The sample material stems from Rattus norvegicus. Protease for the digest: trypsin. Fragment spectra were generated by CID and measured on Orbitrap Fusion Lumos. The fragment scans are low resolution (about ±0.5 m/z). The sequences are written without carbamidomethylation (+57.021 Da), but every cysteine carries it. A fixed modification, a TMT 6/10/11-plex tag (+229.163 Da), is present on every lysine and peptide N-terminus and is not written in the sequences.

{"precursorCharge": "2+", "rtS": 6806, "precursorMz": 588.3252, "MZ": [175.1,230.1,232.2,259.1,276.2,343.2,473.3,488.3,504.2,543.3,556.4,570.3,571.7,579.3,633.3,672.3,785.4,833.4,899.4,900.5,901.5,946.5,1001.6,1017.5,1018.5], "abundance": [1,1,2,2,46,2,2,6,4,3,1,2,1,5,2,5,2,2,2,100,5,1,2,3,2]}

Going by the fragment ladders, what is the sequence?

Precursor m/z 588.3252, charge 2+, neutral mass 1174.636 Da.

Start at 19.018 (water plus a proton) and follow the y series from the C-terminus:
y1 175.1: +156.1 = R
y2 276.2: +101.1 = T
y4 504.2: +228.0 = a gap that could be D + L/I, or E + V, or M + P, or N + N
y ion 833.4: +329.2 = a stretch of undetermined residues
From the last y ion to the whole peptide (MH+): 342.2 = L/I with the terminal +229.16

b ladder, starting at 1.007 for a proton, read from the N-terminus:
b1 343.2: +342.2 = L/I with the terminal +229.16
b3 543.3: +200.1 = a gap that could be A + E, or L/I + S, or T + V
b4 672.3: +129.0 = E
b5 785.4: +113.1 = L/I
b6 900.5: +115.1 = D
b7 1001.6: +101.1 = T
Delta mass, final b ion to full peptide (MH+ minus water): 156.0 = R

Partial sequence: L[200.1]ELDTR. Mass does not tell L from I, so L stands for either.

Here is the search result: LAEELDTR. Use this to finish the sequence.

The gap of 200.1 is AE, calculated 200.080.
The peptide's calculated mass is 1174.640 Da.

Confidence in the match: 0.99
Interpreted peaks: {"y1": 175.1, "y2-NH3": 259.1, "y2": 276.2, "b1": 343.2, "y4": 504.2, "b3": 543.3, "p-H2O²⁺": 579.3, "b4": 672.3, "b5": 785.4, "y7": 833.4, "b6": 900.5, "b6 isotope": 901.5, "b7": 1001.6}